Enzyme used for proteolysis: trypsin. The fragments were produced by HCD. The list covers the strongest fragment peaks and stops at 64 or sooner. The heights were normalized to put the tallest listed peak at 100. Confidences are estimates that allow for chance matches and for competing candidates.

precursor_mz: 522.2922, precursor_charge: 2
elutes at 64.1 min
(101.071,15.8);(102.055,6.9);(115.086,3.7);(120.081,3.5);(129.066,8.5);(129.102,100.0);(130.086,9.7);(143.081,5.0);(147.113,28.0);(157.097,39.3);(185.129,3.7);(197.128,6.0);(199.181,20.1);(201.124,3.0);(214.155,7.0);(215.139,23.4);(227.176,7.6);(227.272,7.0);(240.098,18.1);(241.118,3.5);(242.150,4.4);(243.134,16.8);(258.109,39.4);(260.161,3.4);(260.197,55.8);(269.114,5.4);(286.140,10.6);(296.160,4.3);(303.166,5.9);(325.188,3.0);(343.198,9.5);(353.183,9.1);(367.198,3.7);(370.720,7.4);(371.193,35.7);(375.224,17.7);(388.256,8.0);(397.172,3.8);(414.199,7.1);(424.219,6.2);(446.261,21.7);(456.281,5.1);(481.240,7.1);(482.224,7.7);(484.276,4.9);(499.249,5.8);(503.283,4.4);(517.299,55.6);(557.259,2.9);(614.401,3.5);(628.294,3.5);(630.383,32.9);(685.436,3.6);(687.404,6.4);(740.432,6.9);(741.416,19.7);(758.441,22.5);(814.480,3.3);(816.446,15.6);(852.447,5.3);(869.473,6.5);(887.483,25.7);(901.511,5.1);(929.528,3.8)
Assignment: [+43.0058]-LEQIAADIK (0.85)
Mods: carbamylation on the N-terminus; Calculated monoisotopic mass: 1042.5659 Da; Precursor error: +3.8 ppm; Bond coverage: 8 of 8; Measured neutral mass: 1042.570 Da
What each peak is: 147.113 -> y1, 260.197 -> y2, 375.224 -> y3, 446.261 -> y4, 517.299 -> y5, 630.383 -> y6, 758.441 -> y7, 887.483 -> y8, 157.097 -> b1, 286.140 -> b2, 414.199 -> b3, 130.086 -> y1-NH3, 740.432 -> y7-H2O, 741.416 -> y7-NH3, 370.720 -> y7-H2O++, 869.473 -> y8-H2O, 397.172 -> b3-NH3, 129.102 -> a1, 115.086 -> int. AA-CO, 143.081 -> int. AA, 185.129 -> int. IA, 214.155 -> int. QI-CO, 240.098 -> int. EQ-H2O, 242.150 -> int. QI, 258.109 -> int. EQ, 353.183 -> int. EQI-H2O, 371.193 -> int. EQI, 101.071 -> Q immonium, 102.055 -> E immonium